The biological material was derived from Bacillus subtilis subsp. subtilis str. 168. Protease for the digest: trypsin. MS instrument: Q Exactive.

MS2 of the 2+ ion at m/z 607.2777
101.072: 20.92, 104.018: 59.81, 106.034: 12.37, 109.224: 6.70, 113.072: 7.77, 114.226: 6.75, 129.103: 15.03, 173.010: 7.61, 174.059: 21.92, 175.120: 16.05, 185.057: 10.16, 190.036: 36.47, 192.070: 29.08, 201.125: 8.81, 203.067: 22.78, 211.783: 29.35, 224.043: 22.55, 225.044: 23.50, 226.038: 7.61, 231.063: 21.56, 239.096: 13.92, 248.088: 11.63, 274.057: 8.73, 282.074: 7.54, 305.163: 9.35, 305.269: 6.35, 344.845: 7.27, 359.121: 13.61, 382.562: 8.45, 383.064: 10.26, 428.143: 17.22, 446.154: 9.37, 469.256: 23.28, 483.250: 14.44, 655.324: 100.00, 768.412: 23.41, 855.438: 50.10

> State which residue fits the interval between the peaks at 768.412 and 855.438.
With a residue mass of 87.032, serine (S) matches the gap of 87.026.

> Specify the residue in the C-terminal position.
Arginine [R].

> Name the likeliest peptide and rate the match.
DDQSLGEFFR (high, 99%)

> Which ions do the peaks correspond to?
101.072 is immonium Q, 175.120 is y1, 201.125 is internal-SL, 203.067 is a2, 231.063 is b2, 305.163 is y2-NH3, 359.121 is b3, 428.143 is b4-H2O, 446.154 is b4, 469.256 is y3, 483.250 is y8-H2O++, 655.324 is y5, 768.412 is y6, 855.438 is y7

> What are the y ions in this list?
y1, y3, y5, y6 and y7.

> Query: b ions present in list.
b2, b3 and b4.

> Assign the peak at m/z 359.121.
m/z: 359.121 | Ion: b3 | Description: the first 3 residues (DDQ), charge 1+

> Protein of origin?
Coproporphyrinogen III oxidase (cgoX, P32397), residues 148 to 157.